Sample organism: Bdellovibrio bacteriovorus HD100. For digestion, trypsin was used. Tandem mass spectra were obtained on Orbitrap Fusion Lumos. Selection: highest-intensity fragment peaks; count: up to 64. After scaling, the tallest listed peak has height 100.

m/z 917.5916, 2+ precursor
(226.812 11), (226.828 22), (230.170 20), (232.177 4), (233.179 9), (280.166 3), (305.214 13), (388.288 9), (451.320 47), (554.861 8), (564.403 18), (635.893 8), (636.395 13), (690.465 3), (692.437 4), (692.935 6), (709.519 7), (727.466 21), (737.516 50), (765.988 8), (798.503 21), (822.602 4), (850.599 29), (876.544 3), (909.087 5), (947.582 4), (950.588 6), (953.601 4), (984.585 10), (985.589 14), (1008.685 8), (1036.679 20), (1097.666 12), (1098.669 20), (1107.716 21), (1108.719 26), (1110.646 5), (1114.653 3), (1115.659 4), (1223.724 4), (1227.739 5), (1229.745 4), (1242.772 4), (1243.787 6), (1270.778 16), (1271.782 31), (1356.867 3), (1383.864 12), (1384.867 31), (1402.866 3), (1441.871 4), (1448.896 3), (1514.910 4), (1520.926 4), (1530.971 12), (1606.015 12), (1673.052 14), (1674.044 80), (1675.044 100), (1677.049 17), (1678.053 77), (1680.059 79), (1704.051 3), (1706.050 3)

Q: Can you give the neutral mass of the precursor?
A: Neutral mass = 2 × (m/z − 1.00728) = 1833.169 Da.

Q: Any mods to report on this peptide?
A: Yes, the peptide is modified: a TMTpro tag on the N-terminus, a TMTpro tag on K1 and a TMTpro tag on K7.

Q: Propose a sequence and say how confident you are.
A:
1. (tmtpro)-K(tmtpro)LWAYIK(tmtpro) (prob. 0.99)

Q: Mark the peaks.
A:
ion	m/z
b1	737.516
y1	451.320
b2	850.599
b4 iso1	1108.719
b4	1107.716
y3	727.466
y4	798.503
b3	1036.679
y2	564.403
b5	1270.778
cleaved tag	305.214
b6	1383.864
y6	1097.666
y5	984.585
a3	1008.685
b5^2	635.893
a1	709.519
a2	822.602
b6^2	692.437

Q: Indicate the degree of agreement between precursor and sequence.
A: Theoretical m/z 917.5922; mass error -0.6 ppm.

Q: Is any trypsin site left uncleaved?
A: Yes; the enzyme missed 1, after K1.

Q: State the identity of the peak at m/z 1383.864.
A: The ion at m/z 1383.864 is b6, corresponding to the first 6 residues (KLWAYI), charge 1+.